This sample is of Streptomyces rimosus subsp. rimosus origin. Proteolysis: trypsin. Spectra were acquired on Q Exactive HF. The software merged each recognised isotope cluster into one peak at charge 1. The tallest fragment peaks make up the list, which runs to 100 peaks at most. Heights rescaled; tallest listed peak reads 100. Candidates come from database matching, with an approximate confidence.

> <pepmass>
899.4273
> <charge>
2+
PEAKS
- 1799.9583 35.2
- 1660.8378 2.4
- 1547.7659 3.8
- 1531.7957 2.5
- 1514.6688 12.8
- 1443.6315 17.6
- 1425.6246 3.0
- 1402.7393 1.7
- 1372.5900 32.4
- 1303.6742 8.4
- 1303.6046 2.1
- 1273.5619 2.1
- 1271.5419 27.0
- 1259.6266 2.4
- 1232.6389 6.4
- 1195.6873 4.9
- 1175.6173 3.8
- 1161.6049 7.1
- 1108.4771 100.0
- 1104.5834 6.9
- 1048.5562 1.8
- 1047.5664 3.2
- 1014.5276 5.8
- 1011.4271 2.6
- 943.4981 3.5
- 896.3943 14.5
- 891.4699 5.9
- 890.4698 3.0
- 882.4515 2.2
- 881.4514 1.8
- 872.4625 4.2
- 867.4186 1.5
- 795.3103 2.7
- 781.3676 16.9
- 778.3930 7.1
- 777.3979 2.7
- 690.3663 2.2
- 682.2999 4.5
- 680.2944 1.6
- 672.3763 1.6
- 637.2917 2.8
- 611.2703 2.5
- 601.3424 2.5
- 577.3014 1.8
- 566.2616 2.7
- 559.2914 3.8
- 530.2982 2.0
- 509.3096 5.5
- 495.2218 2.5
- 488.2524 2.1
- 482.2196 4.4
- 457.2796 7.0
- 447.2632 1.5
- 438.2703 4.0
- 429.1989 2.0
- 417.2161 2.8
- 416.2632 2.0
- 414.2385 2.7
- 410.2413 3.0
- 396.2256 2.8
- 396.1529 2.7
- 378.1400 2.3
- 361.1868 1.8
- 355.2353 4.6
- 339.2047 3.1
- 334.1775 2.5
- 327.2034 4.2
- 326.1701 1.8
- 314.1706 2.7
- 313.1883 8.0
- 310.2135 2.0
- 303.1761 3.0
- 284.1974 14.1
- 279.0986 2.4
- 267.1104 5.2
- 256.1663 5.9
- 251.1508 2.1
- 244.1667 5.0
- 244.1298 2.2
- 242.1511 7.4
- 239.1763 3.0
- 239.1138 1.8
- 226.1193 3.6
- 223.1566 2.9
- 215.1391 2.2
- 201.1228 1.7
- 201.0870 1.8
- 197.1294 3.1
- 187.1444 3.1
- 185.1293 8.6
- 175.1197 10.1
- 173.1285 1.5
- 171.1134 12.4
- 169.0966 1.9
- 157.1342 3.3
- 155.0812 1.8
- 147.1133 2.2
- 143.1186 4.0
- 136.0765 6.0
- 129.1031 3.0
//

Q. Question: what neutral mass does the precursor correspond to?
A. The neutral mass is 1796.840 Da, from (m/z − 1.00728) × 2.

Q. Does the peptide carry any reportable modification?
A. Yes, specifically carbamidomethylation on C14.

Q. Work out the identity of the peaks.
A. 175.1197 is y1, 482.2196 is y3, 682.2999 is y5, 781.3676 is y6, 896.3943 is y7, 1011.4271 is y8, 1108.4771 is y9, 1271.5419 is y10, 1372.5900 is y11, 1443.6315 is y12, 1514.6688 is y13, 171.1134 is b2, 284.1974 is b3, 355.2353 is b4, 1425.6246 is y12-H2O, 509.3096 is b6-H2O, 672.3763 is b7-H2O, 143.1186 is a2, 157.1342 is int(AI-CO), 185.1293 is int(AI), 201.0870 is int(AE), 226.1193 is int(AAT-H2O), 244.1298 is int(AAT), 256.1663 is int(AIA), 327.2034 is int(AIAA), 136.0765 is imm. Y

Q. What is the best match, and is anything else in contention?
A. VAIAATYPDDVAEC[Carbamidomethyl]FR, probability 0.99

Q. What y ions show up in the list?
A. y1, y3, y5, y6, y7, y8, y9, y10, y11, y12 and y13.

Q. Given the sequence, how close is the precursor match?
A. The calculated m/z comes out at 899.4274, for an error of -0.2 ppm.